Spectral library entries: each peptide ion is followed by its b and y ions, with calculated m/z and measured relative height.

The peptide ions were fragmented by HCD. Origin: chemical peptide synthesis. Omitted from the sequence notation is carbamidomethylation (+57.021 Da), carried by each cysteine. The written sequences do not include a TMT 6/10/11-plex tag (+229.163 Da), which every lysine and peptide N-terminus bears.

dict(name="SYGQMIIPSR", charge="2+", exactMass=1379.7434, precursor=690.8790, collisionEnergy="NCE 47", productMz=[175.12,262.15,317.20,359.20,472.29,480.27,537.29,585.37,665.35,716.41,796.39,901.49,909.47,1064.56], abundance=[0.480,0.040,0.280,0.330,0.060,0.110,0.270,0.030,1.000,0.020,0.360,0.020,0.060,0.020], assignment=["y1","y2","b1","y3","y4","b2","b3","y5","b4","y6","b5","y8","b6","y9"])

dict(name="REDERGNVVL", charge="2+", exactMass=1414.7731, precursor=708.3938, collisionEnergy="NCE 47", productMz=[132.10,231.17,386.27,458.25,486.76,515.31,543.78,593.31,630.34,642.85,657.40,759.38,786.45,901.47,1030.52], abundance=[0.108,0.162,0.419,0.108,0.162,0.257,0.324,0.108,1.000,0.108,0.257,0.203,0.811,0.122,0.135], assignment=["y1","y2","b1","b5 2+","b6 2+","b2","b7 2+","b8 2+","b3","b9 2+","y6","b4","y7","y8","y9"])

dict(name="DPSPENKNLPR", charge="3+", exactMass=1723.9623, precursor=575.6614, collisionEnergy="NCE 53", productMz=[175.12,193.13,272.17,345.20,385.26,442.25,485.80,499.30,529.28,598.85,613.84,642.37,670.86,690.89,755.38,869.42,970.60,1099.64,1196.69,1226.68], abundance=[0.260,0.010,0.300,1.000,0.100,0.120,0.010,0.080,0.390,0.040,0.020,0.030,0.020,0.020,0.070,0.030,0.010,0.010,0.030,0.030], assignment=["y1","y3 2+","y2","b1","y3","b2","y6 2+","y4","b3","y8 2+","b7 2+","y9 2+","b8 2+","y10 2+","b5","b6","y6","y7","y8","b7"])